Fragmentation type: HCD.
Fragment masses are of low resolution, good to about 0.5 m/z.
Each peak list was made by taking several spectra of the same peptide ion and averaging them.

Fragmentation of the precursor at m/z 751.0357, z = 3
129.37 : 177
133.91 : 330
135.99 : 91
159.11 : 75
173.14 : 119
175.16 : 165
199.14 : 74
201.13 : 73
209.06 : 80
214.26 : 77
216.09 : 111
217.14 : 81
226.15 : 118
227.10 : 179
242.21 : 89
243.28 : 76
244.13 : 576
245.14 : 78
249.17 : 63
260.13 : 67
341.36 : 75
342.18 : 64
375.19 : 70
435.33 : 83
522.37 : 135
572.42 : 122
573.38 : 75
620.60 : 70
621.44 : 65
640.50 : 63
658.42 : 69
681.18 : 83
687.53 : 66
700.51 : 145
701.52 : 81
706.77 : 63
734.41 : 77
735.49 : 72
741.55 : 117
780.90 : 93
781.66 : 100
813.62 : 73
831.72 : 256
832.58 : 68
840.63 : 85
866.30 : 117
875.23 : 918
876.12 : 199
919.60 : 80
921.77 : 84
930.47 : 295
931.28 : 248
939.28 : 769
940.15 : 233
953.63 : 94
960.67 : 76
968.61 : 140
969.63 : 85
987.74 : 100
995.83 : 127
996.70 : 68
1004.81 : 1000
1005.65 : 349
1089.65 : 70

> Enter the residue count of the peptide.
A total of 18 residues.

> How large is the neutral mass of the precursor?
2250.085 Da. Working: subtract the proton mass 1.00728 from the m/z, then multiply by 3.

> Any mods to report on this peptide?
Nope.

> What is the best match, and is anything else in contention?
#1 DQMQSTSLRDEFLQHFLR | 0.99

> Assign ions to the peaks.
- y(16)++, 1004.81
- y(14)++, 875.23
- y(15)++, 939.28
- b(2)+, 244.13
- y(13)++ or b(14)-H2O++, 831.72
- b(2)-NH3+, 227.10
- y(1)+, 175.16
- y(5)+, 700.51
- y(4)+, 572.42
- b(2)-H2O+, 226.15
- a(2)+, 216.09
- y(12)++, 780.90
- b(14)++, 840.63
- y(3)+, 435.33
- y(10)++, 681.18
- y(5)+ 13C, 701.52
- y(7)+, 960.67
- y(6)+, 813.62
- y(8)+, 1089.65
- b(3)+, 375.19

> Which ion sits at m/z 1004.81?
m/z 1004.81 represents y(16)++, namely the last 16 residues (MQSTSLRDEFLQHFLR), charge 2+.

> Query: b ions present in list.
b2, b3 and b14.

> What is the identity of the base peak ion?
mz=1004.81; ion=y(16)++; description=the last 16 residues (MQSTSLRDEFLQHFLR), charge 2+